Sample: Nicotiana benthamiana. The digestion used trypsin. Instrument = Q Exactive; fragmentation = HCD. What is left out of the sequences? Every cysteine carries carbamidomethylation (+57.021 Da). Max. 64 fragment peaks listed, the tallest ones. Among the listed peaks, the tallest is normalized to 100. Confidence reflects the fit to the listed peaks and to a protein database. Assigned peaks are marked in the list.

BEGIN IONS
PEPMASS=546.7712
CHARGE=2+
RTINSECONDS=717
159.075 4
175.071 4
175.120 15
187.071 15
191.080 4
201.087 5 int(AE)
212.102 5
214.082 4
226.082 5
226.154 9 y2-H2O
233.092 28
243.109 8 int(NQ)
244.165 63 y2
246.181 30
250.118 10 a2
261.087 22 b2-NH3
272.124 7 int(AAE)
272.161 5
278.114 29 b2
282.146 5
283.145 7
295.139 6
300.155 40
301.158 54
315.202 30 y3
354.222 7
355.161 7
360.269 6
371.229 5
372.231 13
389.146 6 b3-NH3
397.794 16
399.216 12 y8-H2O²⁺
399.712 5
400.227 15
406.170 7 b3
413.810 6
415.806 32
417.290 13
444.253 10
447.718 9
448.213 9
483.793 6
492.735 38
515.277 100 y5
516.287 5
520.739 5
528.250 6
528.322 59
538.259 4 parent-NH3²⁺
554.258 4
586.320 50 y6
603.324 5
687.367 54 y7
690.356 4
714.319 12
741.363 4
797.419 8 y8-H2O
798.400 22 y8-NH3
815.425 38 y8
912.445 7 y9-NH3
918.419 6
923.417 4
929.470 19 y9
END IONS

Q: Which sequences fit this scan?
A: YNQTAAEAPK 99%

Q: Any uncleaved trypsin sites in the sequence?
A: No missed sites.

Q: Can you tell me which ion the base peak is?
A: Peak at m/z 515.277, assigned y5: the last 5 residues (AEAPK), charge 1+.

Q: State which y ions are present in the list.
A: y2, y3, y5, y6, y7, y8 and y9.